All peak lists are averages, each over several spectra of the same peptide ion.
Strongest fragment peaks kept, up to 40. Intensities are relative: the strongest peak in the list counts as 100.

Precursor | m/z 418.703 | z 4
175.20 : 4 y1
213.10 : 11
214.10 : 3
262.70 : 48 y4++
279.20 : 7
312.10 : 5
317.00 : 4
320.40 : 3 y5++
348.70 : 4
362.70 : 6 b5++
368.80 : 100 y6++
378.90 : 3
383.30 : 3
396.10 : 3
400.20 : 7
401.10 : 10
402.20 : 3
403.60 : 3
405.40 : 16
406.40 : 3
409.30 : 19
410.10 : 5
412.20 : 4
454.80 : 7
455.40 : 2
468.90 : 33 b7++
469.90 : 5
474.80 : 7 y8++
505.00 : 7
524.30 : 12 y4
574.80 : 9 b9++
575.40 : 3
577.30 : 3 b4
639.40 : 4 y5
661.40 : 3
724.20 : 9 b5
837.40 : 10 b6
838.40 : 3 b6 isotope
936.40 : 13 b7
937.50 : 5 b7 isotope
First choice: YHFEFIVPDPHDR
ID confidence: 99%
Modified residues: none | Molecular formula: C79H106N20O21 | Explained intensity: 66% | Bonds covered: 7 of 12 | Protein's organism: Schizosaccharomyces pombe

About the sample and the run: Material from Schizosaccharomyces pombe was analysed. Fragmentation was carried out by CID. The fragment scans are low resolution (about ±0.5 m/z).